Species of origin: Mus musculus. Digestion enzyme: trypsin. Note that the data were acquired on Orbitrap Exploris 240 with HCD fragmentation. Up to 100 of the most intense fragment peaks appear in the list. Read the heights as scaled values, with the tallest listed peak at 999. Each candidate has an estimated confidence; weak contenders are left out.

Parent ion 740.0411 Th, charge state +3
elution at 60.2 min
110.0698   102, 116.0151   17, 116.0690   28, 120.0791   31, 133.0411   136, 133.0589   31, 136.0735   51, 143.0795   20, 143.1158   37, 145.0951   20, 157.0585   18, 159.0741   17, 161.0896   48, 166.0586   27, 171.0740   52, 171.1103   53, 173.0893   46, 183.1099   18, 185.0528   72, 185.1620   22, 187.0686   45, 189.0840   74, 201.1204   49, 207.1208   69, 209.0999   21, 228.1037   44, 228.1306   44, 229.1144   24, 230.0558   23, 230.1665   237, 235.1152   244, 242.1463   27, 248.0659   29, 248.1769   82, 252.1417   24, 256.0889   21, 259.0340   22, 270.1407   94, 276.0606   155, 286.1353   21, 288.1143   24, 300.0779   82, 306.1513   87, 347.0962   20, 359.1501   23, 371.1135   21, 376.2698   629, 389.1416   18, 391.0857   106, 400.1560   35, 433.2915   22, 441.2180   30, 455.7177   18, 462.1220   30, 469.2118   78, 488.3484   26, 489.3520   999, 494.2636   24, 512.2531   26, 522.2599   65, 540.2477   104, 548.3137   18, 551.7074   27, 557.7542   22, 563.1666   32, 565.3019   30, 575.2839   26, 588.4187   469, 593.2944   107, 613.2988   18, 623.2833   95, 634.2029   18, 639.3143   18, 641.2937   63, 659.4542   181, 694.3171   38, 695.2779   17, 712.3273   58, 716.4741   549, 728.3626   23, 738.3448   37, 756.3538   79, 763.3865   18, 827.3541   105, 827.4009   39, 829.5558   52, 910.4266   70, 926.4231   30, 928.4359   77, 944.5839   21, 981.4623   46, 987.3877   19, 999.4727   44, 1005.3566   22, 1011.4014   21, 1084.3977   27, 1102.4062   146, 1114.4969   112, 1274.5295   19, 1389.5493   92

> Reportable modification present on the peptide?
Yes, this peptide has carbamidomethylation on C12 and a TMT 6/10/11-plex tag on K19.

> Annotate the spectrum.
110.07 = immonium H | 133.04 = immonium C(cam) | 136.07 = immonium Y | 143.12 = int(LG-CO) | 145.10 = int(AT-CO) | 159.07 = int(AD-CO) | 161.09 = a2 | 171.07 = b2-H2O | 171.11 = int(LG) | 173.09 = int(AT) | 183.11 = int(TV-H2O) | 187.07 = int(AD) | 189.08 = b2 | 201.12 = int(TV) | 207.12 = int(PH-CO) | 209.10 = int(HA) | 228.13 = int(GAV) | 229.11 = int(DL) | 230.17 = cleaved tag | 235.12 = int(PH) | 242.15 = int(LGA) | 248.07 = int(DC(cam)-CO) | 270.14 = b3-H2O | 276.06 = int(DC(cam)) | 286.14 = int(DLG) | 288.11 = int(TAD) | 306.15 = int(PHA) | 347.10 = int(ADC(cam)) | 359.15 = int(ATAD) | 376.27 = y1 | 389.14 = int(C(cam)DL) | 391.09 = int(DC(cam)D) | 455.72 = b9-H2O 2+ | 462.12 = int(ADC(cam)D) | 469.21 = int(PHAY) | 489.35 = y2 | 494.26 = a5 | 522.26 = b5 | 540.25 = int(PHAYA) | 557.75 = b11 2+ | 565.30 = a6 | 575.28 = b6-H2O | 588.42 = y3 | 593.29 = b6 | 641.29 = int(PHAYAT) | 659.45 = y4 | 695.28 = b13 2+ | 716.47 = y5 | 728.36 = a7 | 738.34 = b7-H2O | 756.35 = b7 | 829.56 = y6 | 910.43 = b9-H2O | 928.44 = b9 | 944.58 = y7 | 981.46 = b10-H2O | 999.47 = b10 | 1114.50 = b11 | 1274.53 = b12 | 1389.55 = b13

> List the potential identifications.
STVPHAYATADC(cam)DLGAVLK(tmt)
Match confidence: confident
Not ruled out: none close

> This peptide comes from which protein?
Pyruvate dehydrogenase protein X component, mitochondrial (Pdhx, Q8BKZ9), residues 296 to 314.

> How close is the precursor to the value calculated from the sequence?
Using the theoretical m/z of 740.0507, one obtains an error of -13.0 ppm.

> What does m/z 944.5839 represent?
m/z 944.5839 is y7: the last 7 residues (DLGAVLK), charge 1+.